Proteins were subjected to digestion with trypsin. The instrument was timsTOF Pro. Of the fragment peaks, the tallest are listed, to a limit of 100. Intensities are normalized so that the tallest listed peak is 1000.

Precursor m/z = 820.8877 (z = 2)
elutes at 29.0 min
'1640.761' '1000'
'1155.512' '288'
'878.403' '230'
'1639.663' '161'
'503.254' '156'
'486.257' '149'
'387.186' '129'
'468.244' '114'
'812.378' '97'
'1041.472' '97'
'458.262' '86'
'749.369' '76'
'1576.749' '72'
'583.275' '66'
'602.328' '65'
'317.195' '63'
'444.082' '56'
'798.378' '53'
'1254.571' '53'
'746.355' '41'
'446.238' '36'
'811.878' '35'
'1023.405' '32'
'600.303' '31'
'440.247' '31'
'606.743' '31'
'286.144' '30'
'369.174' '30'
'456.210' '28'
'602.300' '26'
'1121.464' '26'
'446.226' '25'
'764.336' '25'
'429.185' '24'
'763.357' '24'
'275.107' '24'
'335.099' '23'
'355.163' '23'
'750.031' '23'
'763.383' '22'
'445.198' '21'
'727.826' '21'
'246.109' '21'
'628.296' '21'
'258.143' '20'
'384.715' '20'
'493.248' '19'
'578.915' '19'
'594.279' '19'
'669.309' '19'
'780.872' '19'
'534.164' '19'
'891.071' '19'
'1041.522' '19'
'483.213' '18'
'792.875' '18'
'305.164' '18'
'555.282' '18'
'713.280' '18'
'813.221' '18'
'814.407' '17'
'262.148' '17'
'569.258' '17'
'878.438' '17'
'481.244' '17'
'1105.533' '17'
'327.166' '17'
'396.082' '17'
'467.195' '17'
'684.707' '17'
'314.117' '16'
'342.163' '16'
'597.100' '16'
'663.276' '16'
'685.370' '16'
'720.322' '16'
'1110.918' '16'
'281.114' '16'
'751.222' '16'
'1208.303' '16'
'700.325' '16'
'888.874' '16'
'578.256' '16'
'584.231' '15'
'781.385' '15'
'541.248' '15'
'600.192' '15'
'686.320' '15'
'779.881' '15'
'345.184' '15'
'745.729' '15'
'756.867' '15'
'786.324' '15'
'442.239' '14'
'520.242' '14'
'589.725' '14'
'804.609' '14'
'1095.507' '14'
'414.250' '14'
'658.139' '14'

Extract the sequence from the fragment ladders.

The neutral mass is 1639.761 Da for the 2+ precursor at m/z 820.8877.

y series from the C-terminal end, starting value H2O + H+ (19.018):
y ion 317.195: +298.177 = unidentified residues
y ion 446.238: +129.043 = E
y ion 503.254: +57.016 = G
y ion 602.328: +99.074 = V
y ion 749.369: +147.041 = M(+15.99)
y ion 878.403: +129.034 = E
y ion 1041.472: +163.069 = Y
y ion 1155.512: +114.040 = N
y ion 1254.571: +99.059 = V
Last y ion to whole peptide (MH+): 386.20 = unidentified residues

The b series goes from the N-terminus, and its starting value is a proton (1.007):
b ion 286.144: +285.137 = a gap that could be E + R, or V + W
b ion 387.186: +101.042 = T
b ion 486.257: +99.071 = V
b ion 600.303: +114.046 = N
b ion 763.357: +163.054 = Y

What the steps support is {285.137}TVNYEM[Oxidation]VGE{298.177}; they leave the rest open.

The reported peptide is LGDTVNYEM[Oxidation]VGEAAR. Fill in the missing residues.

285.137 = LGD (calculated 285.132)
298.177 = AAR (calculated 298.175)
Calculated mass 1639.751 Da; observed 1639.761 Da.

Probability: 0.99
Peak assignments: 258.143 a3; 286.144 b3; 317.195 y3; 369.174 b4-H2O; 387.186 b4; 446.238 y4; 458.262 a5; 468.244 b5-H2O; 486.257 b5; 503.254 y5; 569.258 y10-H2O^2+; 578.256 y10^2+; 583.275 b6-NH3; 600.303 b6; 602.328 y6; 669.309 y12-H2O^2+; 749.369 y7; 763.357 b7; 764.336 y14^2+; 811.878 parent-H2O^2+; 812.378 parent-NH3^2+; 814.407 y8-CH4SO; 878.403 y8; 1041.472 y9; 1121.464 b10-NH3; 1155.512 y10; 1254.571 y11; 1640.761 parent